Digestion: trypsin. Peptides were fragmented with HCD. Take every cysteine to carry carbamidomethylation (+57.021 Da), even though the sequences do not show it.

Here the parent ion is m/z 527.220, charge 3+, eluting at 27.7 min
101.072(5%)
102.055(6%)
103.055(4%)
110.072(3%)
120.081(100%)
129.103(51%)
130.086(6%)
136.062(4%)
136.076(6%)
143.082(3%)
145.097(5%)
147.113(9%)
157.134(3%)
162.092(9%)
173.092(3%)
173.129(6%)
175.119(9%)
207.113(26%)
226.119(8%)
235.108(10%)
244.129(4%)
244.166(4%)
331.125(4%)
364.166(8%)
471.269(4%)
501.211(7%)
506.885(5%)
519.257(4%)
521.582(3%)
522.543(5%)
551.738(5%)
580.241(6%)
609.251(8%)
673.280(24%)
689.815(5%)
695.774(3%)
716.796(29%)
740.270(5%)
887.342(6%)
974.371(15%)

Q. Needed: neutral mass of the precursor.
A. The expression (m/z − 1.00728) × 3 evaluates to 1578.638 Da.

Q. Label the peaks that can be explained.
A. 102.055 is imm(E), 120.081 is imm(F), 129.103 is y_1-H2O, 130.086 is y_1-NH3, 147.113 is y_1, 207.113 is a_2, 235.108 is b_2, 244.129 is internal DK, 331.125 is internal SGAD, 364.166 is y_3, 551.738 is y_9 2+, 580.241 is y_5, 609.251 is y_10 2+, 673.280 is y_12 2+, 716.796 is y_13 2+, 740.270 is y_6, 887.342 is y_7, 974.371 is y_8

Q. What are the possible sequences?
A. FSGADKSFCSEGCK
Conf.: very strong

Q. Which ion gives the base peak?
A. The annotation at m/z 120.081 is imm(F), which stands for the immonium ion of phenylalanine.

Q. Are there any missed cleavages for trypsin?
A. Yes, 1; the enzyme did not cut after K6.

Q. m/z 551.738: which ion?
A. Peak at m/z 551.738, assigned y_9 2+: the last 9 residues (KSFCSEGCK), charge 2+.

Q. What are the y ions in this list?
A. y1, y3, y5, y6, y7, y8, y9, y10, y12 and y13.